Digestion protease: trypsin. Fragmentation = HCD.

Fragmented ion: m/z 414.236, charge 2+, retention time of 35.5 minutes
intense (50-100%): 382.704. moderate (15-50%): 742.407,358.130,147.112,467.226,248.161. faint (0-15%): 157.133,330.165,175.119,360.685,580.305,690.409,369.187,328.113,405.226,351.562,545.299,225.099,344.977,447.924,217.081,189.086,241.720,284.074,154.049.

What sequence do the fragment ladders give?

For the precursor at m/z 414.236 in charge state 2+, the neutral mass is 826.457 Da.

The y ladder begins at 19.018 (water plus a proton) and is read from the C-terminus:
y1 147.112: +128.094 = K
y2 248.161: +101.049 = T
y? 690.409: +442.248 = unidentified residues
From: last y ion; to: whole peptide (MH+); difference: 137.06 = H

b series from the N-terminal end, starting value H+ (1.007):
b2 225.099: +224.092 = a gap that fits H + S (order open)
b4 467.226: +242.127 = a gap that fits E + L/I, or K + N (order open)
b5 580.305: +113.079 = L/I
MH+ minus water minus the last b ion: 229.15 = a gap that fits K + T (order open)

b 225.099 plus y 690.409 differs from the neutral mass plus two protons by 87.04 = S

Combined: HS(242.127 Da)LTK. These steps give only the mass of each gap. Any L could be I.

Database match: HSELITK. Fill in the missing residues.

The gap of 242.127 is EL, calculated 242.127.
The whole peptide comes to 826.455 Da, against 826.457 measured.

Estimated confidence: 99%
Interpreted peaks:
- y(1), 147.11
- b(2), 225.10
- y(2), 248.16
- internal SEL, 330.17
- prec-H2O²⁺, 405.23
- b(4), 467.23
- b(5), 580.31
- y(6), 690.41